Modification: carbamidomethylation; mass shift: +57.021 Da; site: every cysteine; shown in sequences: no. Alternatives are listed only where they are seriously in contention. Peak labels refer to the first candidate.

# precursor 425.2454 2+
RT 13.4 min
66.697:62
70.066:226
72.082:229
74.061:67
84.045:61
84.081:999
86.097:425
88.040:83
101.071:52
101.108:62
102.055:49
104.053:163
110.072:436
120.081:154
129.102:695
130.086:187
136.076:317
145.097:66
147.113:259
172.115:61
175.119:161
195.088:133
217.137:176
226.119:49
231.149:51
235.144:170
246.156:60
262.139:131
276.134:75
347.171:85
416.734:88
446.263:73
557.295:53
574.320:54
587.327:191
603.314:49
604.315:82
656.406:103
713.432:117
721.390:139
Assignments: 84.045 [imm(Q-NH3)], 84.081 [imm(K-NH3)], 86.097 [imm(L/I)], 88.040 [imm(D)], 101.071 [imm(Q)], 101.108 [a1], 120.081 [imm(F)], 129.102 [y1-H2O], 130.086 [y1-NH3], 147.113 [y1], 262.139 [y2], 347.171 [internal FQA], 416.734 [precursor-NH3(2+)], 446.263 [y4], 557.295 [y5-NH3], 574.320 [y5], 721.390 [y6]
Best candidate: KFQALDK
Conf.: firm, 99%
Modifications: none | Monoisotopic mass: 848.4756 Da | Error: +0.8 ppm | Share of listed intensity explained: 54% | Backbone bonds with an ion: 5 of 6 | Protein: arsenite-transporting ATPase (MXAN_4041, Q1D553) | Residues: 276-282 | Neutral mass: 848.476 Da

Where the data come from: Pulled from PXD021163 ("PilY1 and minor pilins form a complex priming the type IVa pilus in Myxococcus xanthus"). The sample under study is from Myxococcus xanthus DK 1622. Cells lysed in 2% SLS at 95 °C, reduced (TCEP), alkylated (iodoacetamide), acetone precipitated, trypsin digested, C18 desalted; nanoLC C18 120 min gradient on Q Exactive Plus, data-dependent MS/MS, label-free quantification (iBAQ). Sample details: strain: DK1622 derivative. Proteolysis: trypsin.